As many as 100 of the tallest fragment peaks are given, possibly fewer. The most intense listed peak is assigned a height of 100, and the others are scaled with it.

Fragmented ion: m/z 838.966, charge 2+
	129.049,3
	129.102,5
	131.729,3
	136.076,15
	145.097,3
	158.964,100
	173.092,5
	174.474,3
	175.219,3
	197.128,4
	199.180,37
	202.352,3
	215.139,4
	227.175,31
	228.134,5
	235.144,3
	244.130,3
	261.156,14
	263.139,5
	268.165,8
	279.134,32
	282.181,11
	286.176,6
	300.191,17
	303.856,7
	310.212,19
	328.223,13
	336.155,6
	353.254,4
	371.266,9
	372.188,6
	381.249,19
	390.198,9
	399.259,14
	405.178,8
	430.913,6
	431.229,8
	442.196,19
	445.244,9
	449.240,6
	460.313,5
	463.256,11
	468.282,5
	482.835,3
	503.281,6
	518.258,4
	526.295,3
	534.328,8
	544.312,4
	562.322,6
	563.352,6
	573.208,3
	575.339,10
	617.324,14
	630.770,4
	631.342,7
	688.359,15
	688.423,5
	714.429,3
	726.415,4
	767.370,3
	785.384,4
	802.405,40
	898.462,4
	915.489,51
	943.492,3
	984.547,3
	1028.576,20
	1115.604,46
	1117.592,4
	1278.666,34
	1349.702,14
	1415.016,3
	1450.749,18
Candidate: ILTAYSILNANLENK
Probability correct: 99%
Modified residues: none
Calculated monoisotopic mass: 1675.9145 Da
Bonds covered: 12 of 14
Source protein: Putative membrane protein (NCAV_0243, A0A2K5AP76)
Neutral mass: 1675.917 Da
Order not shown by the fragments: N14-K15
Peak annotations:
129.102  y1-H2O
136.076  imm(Y)
145.097  int TA-CO
173.092  int TA
197.128  int LT-H2O
199.180  a2
215.139  int LT
227.175  b2
228.134  int LN
244.130  y2-NH3
261.156  y2
268.165  int LTA-H2O
286.176  int LTA
310.212  b3-H2O
328.223  b3
336.155  int TAY
371.266  a4
372.188  y3-H2O
381.249  b4-H2O
390.198  y3
399.259  b4
449.240  y8-H2O^2+
503.281  y4
534.328  a5
544.312  b5-H2O
562.322  b5
617.324  y5
631.342  b6-H2O
688.359  y6
785.384  y7-NH3
802.405  y7
898.462  y8-NH3
915.489  y8
1028.576  y9
1115.604  y10
1278.666  y11
1349.702  y12
1450.749  y13

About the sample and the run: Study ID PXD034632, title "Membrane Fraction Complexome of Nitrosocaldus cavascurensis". organism=Candidatus Nitrosocaldus cavascurensis. The sample: material: cell membrane fraction; medium: freshwater medium with 1 mM ammonium chloride and 1 mM pyruvate; setting: bioreactor batch culture at 68 °C, pH 7.0; extract: n-dodecyl-beta-D-maltoside solubilized membrane proteins, blue-native PAGE gel bands. Digest: trypsin. Acquisition was done on Q Exactive HF. The peak lists were processed by MaxQuant, which moves fragments of known charge to their 1+ m/z.